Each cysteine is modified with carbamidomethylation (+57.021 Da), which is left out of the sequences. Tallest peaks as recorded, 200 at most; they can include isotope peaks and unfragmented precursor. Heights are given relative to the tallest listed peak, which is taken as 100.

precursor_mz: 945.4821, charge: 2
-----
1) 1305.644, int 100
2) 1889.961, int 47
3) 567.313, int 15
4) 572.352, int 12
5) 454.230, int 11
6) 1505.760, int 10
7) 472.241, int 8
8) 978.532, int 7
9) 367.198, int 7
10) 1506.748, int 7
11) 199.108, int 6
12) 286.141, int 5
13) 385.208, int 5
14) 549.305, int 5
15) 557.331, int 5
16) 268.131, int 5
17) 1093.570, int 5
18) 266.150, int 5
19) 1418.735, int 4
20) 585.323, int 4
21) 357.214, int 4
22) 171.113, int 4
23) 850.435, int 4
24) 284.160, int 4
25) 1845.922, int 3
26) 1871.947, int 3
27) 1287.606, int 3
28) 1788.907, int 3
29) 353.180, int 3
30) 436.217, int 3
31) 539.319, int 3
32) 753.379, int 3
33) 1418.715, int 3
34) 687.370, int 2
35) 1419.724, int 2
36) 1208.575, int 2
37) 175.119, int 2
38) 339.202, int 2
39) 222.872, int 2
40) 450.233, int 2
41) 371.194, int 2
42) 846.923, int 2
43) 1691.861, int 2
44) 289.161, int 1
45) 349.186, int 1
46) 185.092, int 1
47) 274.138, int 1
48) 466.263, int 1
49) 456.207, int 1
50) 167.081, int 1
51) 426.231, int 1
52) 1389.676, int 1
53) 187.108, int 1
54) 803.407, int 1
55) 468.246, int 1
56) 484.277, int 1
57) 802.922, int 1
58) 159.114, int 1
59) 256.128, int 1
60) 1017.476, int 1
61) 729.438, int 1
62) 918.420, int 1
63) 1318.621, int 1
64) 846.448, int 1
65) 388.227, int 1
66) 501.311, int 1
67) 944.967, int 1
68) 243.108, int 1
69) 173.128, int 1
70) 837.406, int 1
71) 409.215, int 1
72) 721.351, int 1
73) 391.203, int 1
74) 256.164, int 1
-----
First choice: TPSVSIPDDKYDALVNR
Confidence in the match: 99%
Molecular formula: C82H132N22O29
Monoisotopic mass: 1888.9531 Da
Intensity explained: 85%
Bond coverage: 16 of 16
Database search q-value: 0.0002
Cleavage: one end was not made by the enzyme
Peak identities: int(SV-CO) at 159.114 | int(PS-H2O) at 167.081 | a2 at 171.113 | y1 at 175.119 | int(PS) at 185.092 | int(SV) at 187.108 | b2 at 199.108 | int(SVS-H2O) at 256.128 | int(PSV-H2O) at 266.150 | b3-H2O at 268.131 | int(SVS) at 274.138 | int(PSV) at 284.160 | b3 at 286.141 | y2 at 289.161 | a4 at 357.214 | b4-H2O at 367.198 | int(PSVS) at 371.194 | b4 at 385.208 | y3 at 388.227 | b5-H2O at 454.230 | int(PDDK) at 456.207 | b5 at 472.241 | int(PSVSI) at 484.277 | y4 at 501.311 | a6 at 557.331 | b6-H2O at 567.313 | y5 at 572.352 | b6 at 585.323 | y6 at 687.370 | y13^2 at 753.379 | y14^2 at 802.922 | y15^2 at 846.448 | y7 at 850.435 | y8 at 978.532 | y9 at 1093.570 | y10 at 1208.575 | y11 at 1305.644 | b12 at 1318.621 | b13 at 1389.676 | y12 at 1418.735 | y13 at 1505.760 | y15 at 1691.861 | y16 at 1788.907 | prec at 1889.961

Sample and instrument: Organism of origin: Verticillium dahliae JR2. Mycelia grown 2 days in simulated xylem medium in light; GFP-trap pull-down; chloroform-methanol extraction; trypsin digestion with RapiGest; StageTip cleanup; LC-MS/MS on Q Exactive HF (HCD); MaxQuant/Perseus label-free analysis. Sample details: strain: JR2; material: mycelium; medium: simulated xylem medium; time: 2 days; extract: GFP pull-down eluate. The digesting enzyme was trypsin. Recorded on Q Exactive HF. Note that fragments of known charge are reported as if singly charged.